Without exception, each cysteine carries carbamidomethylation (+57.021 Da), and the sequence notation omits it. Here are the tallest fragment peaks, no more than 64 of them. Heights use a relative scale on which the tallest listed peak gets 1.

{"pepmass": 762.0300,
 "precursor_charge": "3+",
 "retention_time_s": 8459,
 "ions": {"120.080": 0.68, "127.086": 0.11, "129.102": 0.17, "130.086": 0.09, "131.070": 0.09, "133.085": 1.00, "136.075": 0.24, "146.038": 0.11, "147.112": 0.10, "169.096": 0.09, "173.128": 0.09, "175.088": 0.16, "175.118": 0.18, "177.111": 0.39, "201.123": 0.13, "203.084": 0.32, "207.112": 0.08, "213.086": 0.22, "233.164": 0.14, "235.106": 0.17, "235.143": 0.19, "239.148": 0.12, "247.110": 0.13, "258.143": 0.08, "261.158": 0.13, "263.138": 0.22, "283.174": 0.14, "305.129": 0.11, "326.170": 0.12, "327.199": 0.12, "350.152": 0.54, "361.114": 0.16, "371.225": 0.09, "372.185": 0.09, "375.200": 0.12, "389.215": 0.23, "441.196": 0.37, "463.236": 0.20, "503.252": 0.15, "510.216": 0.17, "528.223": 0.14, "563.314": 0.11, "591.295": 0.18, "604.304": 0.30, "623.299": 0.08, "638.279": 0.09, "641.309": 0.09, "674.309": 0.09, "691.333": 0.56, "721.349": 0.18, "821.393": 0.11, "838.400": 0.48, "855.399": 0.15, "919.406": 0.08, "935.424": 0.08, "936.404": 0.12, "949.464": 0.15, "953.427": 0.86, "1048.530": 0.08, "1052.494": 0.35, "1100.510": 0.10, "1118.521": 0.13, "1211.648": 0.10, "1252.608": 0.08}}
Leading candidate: AMFLQPDLDSLVDFSTNNQK isolated at M+1 [very likely, 90%]
Mods: none
Chemical formula: C100H155N25O34S
Calculated mass: 2282.0889 Da
Explained intensity: 61%
Backbone bonds with an ion: 14 of 19
From protein: Myb-binding protein 1A (MYBBP1A, Q9BQG0)
Precursor neutral mass: 2283.068 Da (M+1 peak)
Order not fixed by the main ion series: A1-M2, P6-D9, N18-Q19
Fragment assignments:
mz,ion
120.080,Imm-F
129.102,y1-H2O
130.086,y1-NH3
147.112,y1
173.128,int SL-CO
175.088,a2
201.123,int SL
203.084,b2
207.112,int FS-CO
213.086,int PD
233.164,int FL-CO
235.106,int FS
258.143,y2-NH3
261.158,int FL
326.170,int PDL
350.152,b3
372.185,y3-NH3
389.215,y3
441.196,int PDLD
463.236,b4
503.252,y4
528.223,int PDLDS
591.295,b5
604.304,y5
641.309,int PDLDSL
674.309,y6-NH3
691.333,y6
838.400,y7
935.424,y8-H2O
936.404,y8-NH3
953.427,y8
1052.494,y9
1100.510,b10-H2O
1118.521,b10
1252.608,y11

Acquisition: The material is from Homo sapiens. Sample details: run type: fraction series; strain: HEK293; material: cells; dose: 1 mg peptide; fraction: 01. The digestion used trypsin. For these spectra the fragmentation method was HCD.